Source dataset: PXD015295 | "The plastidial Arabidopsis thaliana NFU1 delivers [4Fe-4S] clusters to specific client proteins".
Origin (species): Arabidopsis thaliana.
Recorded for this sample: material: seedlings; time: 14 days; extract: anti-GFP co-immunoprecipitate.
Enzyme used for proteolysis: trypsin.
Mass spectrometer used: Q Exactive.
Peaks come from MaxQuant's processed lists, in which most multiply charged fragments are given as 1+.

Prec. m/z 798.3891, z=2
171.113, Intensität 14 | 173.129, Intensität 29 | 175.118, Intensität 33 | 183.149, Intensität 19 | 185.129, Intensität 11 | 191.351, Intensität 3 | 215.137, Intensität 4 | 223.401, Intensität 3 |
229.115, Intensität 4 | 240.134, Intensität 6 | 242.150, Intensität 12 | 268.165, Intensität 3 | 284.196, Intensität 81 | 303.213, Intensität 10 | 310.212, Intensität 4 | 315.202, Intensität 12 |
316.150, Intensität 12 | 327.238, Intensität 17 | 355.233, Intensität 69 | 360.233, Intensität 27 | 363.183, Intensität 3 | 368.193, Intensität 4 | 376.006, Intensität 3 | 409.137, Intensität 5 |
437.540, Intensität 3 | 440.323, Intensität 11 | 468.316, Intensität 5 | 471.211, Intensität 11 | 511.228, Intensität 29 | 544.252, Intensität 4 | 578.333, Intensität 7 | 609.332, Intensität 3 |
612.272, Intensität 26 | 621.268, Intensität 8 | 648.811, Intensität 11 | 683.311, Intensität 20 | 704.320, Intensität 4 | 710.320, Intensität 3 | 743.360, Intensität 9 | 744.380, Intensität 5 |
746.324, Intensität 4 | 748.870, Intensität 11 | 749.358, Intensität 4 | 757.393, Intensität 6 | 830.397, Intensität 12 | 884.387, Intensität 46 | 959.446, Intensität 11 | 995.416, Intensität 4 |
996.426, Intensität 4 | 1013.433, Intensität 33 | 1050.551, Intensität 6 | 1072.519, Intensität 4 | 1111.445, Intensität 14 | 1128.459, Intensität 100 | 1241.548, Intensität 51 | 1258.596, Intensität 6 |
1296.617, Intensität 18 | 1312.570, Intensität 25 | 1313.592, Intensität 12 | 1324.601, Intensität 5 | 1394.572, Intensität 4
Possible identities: {"GILAIDESNATC(triox)GKR": "fairly confident"}
Modified residues: trioxidation on C12; Calculated monoisotopic mass: 1594.7621 Da; Error: +1.0 ppm; Matched intensity: 68%; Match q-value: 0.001; Neutral mass: 1594.764 Da; Residues whose order the peaks leave open: G1-I2, S8-N9
Assigned peaks:
b2	171.113
y1	175.118
internal-LA	185.129
b3	284.196
y2	303.213
a4	327.238
b4	355.233
y3	360.233
a5	440.323
b5	468.316
y4	511.228
y5	612.272
y11^2	621.268
y6	683.311
y13-H2O^2	704.320
y8	884.387
y9-H2O	995.416
y9-H2O+i	996.426
y9	1013.433
y10	1128.459
y11	1241.548
y12	1312.570